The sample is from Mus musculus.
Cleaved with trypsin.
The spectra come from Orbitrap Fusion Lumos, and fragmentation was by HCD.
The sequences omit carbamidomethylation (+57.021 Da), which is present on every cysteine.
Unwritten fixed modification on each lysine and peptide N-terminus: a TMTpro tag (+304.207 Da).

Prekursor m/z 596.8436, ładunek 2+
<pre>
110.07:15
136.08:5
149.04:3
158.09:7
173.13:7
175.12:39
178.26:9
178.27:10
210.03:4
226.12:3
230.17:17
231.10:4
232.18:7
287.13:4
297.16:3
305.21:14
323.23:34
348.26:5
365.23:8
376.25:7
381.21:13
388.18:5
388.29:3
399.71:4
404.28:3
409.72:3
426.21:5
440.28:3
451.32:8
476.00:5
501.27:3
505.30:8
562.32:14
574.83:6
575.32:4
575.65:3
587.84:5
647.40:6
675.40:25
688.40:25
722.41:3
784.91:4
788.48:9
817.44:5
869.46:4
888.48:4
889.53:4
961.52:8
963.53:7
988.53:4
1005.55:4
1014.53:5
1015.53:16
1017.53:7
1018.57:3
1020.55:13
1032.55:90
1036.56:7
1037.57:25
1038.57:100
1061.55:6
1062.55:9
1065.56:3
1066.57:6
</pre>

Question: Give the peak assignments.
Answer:
175.12,y1 +R
688.40,y6
817.44,y7 +E
376.25,b1 +A
505.30,b2 +E
562.32,b3 +G
675.40,b4 +I
788.48,b5 +L
889.53,b6 +T
1018.57,b7 +E
158.09,y1-NH3
287.13,y2-NH3
388.18,y3-NH3
501.27,y4-NH3
348.26,a1
647.40,a4
587.84,prec-H2O(2+)
305.21,cleaved tag

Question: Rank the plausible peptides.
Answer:
- AEGILTER - highly likely, 90%

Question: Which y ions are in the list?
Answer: y1, y6 and y7.

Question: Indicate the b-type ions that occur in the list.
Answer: b1, b2, b3, b4, b5, b6 and b7.